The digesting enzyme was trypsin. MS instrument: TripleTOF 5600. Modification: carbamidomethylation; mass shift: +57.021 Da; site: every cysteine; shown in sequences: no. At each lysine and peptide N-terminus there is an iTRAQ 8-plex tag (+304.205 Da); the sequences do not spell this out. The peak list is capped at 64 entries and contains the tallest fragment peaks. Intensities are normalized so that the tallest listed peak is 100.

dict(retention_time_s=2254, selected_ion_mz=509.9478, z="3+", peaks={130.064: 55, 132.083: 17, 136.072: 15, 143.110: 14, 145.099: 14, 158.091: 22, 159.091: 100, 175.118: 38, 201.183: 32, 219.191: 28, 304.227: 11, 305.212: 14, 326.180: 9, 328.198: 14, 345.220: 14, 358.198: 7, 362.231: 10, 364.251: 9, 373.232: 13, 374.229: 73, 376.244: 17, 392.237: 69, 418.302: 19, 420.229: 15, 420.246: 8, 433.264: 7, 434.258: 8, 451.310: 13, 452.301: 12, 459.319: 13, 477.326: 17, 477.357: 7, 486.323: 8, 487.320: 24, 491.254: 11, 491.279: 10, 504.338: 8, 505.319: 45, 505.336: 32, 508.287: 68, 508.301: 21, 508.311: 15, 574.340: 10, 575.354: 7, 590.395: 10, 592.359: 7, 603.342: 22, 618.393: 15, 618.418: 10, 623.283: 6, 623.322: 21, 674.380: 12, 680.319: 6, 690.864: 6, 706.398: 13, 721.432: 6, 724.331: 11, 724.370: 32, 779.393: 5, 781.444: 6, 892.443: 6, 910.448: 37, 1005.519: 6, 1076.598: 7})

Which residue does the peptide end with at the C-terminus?
R, arginine.

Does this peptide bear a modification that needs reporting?
The answer is no.

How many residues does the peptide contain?
Its length is 10 residues.

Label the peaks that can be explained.
175.118: y1
345.220: y3
508.287: y4
623.322: y5
724.370: y6
910.448: y7
392.237: b1
505.336: b2
618.418: b3
158.091: y1-17
328.198: y3-17
491.254: y4-17
892.443: y7-18
1005.519: y8-18
487.320: b2-18
364.251: a1
477.326: a2
590.395: a3
159.091: immonium W
305.212: cleaved tag

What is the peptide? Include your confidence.
SLLWTDYGLR
Estimated confidence: 0.99

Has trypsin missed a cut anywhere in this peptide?
No site was missed.

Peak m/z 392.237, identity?
At m/z 392.237 the ion is b1, which denotes the first residue (S), charge 1+.

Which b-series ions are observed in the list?
b1, b2 and b3.

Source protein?
Mannosyl-oligosaccharide glucosidase (Ahy_B03g061827, A0A444ZS71), residues 736 to 745.